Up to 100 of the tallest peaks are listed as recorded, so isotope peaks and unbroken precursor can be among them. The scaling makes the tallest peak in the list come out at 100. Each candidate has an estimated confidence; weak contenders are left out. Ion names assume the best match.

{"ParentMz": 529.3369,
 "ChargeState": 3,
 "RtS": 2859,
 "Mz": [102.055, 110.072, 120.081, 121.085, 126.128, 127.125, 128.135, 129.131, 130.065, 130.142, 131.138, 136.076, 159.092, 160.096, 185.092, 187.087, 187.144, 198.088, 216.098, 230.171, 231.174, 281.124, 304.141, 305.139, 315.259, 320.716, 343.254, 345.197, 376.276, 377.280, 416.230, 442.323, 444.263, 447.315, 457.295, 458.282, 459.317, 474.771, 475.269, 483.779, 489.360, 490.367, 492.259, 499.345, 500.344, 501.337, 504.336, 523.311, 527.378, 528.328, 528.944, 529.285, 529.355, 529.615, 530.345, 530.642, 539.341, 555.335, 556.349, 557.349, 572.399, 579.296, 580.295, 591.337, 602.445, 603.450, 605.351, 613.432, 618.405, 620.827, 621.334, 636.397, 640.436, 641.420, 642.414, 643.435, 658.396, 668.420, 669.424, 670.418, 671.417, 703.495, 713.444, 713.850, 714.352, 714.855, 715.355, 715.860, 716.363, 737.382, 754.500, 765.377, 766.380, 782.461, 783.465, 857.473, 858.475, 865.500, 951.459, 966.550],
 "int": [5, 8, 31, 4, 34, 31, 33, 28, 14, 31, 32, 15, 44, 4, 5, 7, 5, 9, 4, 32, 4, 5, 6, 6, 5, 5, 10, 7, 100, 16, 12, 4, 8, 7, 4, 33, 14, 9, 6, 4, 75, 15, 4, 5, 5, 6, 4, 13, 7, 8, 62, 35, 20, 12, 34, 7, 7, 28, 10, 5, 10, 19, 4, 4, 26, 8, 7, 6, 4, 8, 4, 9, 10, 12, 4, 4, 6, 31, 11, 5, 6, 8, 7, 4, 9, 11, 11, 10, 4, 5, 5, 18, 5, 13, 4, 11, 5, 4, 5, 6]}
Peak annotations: 376.276: y1, 489.360: y2, 126.128: reporter ion, 128.135: reporter ion, 458.282: b2, 230.171: intact tag, 131.138: reporter ion, 668.420: b4, 130.142: reporter ion, 127.125: reporter ion, 129.131: reporter ion, 555.335: b3, 602.445: y3, 377.280: y1 13C, 490.367: y2 13C, 782.461: b5, 669.424: b4 13C, 556.349: y8-NH3 2+, 343.254: b1, 603.450: y3 13C, 703.495: y4, 966.550: b7-H2O, 315.259: a1, 783.465: b5 13C, 865.500: b6-H2O, 231.174: intact tag 13C
Proposed sequence: [TMT6plex]-LDPINTTLLK[TMT6plex] 99%
Mods: a TMT 6/10/11-plex tag on the N-terminus and a TMT 6/10/11-plex tag on K10 | Elemental formula: C67[13C]8H130N14[15N]2O20 | Precursor mass error: +2.0 ppm | Cleavages seen: 9 of 9 | Observed mass: 1584.989 Da | Order not fixed by the main ion series: none

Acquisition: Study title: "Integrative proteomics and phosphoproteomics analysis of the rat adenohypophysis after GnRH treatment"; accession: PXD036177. Sample species: Rattus norvegicus. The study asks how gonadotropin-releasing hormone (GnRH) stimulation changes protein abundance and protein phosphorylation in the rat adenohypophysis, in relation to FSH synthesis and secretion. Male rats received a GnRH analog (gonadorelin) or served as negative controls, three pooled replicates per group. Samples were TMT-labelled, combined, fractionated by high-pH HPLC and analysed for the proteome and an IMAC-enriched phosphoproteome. Digestion enzyme: trypsin. Tandem mass spectra were obtained on Q Exactive HF by means of HCD fragmentation.